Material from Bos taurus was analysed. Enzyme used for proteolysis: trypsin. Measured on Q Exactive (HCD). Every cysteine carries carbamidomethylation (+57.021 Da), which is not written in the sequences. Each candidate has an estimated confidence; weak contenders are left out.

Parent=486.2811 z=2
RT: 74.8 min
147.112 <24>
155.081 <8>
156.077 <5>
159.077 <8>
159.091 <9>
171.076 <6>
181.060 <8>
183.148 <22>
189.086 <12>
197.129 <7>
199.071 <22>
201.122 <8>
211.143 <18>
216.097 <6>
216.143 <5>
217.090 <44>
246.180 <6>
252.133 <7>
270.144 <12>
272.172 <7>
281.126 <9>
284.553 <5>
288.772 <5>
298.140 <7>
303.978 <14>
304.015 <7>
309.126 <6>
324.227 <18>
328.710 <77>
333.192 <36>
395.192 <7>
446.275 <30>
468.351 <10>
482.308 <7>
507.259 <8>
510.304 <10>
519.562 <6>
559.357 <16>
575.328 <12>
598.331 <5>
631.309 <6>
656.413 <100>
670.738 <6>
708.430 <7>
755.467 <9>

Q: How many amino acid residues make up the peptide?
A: Residues: 8.

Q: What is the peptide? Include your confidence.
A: ESVPILWK (near certain, 99%)

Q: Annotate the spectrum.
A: 147.112 y1, 159.091 imm W, 183.148 int. PI-CO, 189.086 a2, 197.129 int. VP, 199.071 b2-H2O, 211.143 int. PI, 298.140 b3-H2O, 324.227 int. PIL, 328.710 y5(2+), 333.192 y2, 395.192 b4-H2O, 446.275 y3, 510.304 int. PILW, 559.357 y4, 656.413 y5, 755.467 y6

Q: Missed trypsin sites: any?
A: Zero.

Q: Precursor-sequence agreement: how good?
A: Since the calculated m/z is 486.2817, the error works out to -1.2 ppm.

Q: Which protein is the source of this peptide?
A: E3 ubiquitin-protein ligase RNF213 (LOC509283, A0A3Q1LV49), residues 4787 to 4794 (not unique: other genes encoding it, 1).